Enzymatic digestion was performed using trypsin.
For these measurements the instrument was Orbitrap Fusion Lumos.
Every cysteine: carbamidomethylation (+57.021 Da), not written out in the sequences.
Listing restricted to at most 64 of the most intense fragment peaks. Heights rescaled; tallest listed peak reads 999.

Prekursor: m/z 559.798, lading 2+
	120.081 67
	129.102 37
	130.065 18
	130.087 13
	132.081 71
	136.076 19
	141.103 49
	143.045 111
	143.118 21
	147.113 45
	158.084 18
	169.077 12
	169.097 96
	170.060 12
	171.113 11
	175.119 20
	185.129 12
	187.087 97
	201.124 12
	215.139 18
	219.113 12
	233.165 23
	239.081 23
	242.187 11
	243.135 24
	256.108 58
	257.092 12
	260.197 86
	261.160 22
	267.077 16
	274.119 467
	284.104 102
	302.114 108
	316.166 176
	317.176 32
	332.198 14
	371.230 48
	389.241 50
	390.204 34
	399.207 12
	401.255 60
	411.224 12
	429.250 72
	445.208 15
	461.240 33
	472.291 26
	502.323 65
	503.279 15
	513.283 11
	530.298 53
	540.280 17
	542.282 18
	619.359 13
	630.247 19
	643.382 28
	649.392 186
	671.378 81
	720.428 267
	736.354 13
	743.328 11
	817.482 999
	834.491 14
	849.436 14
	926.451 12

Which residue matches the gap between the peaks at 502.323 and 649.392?
Delta = 147.069; match: phenylalanine (F) (residue mass 147.068).

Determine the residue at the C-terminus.
Residue: lysine (K).

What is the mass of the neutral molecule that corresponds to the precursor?
The expression (m/z − 1.00728) × 2 evaluates to 1117.581 Da.

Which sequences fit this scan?
DWPAFIELK (firm)

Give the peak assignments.
817.48 (y7) | 274.12 (a2) | 720.43 (y6) | 649.39 (y5) | 316.17 (int PAF) | 302.11 (b2) | 284.10 (b2-18) | 169.10 (int PA) | 260.20 (y2) | 671.38 (int PAFIEL) | 429.25 (int PAFI) | 120.08 (imm. F) | 502.32 (y4) | 389.24 (y3) | 141.10 (int PA-28) | 371.23 (y3-18) | 147.11 (y1) | 129.10 (y1-18) | 390.20 (int FIE) | 461.24 (int AFIE) | 243.14 (int IE) | 233.17 (int FI-28) | 261.16 (int FI) | 215.14 (int IE-28) | 332.20 (int AFI) | 130.09 (y1-17) | 219.11 (int AF) | 242.19 (y2-18)

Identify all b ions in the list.
b2.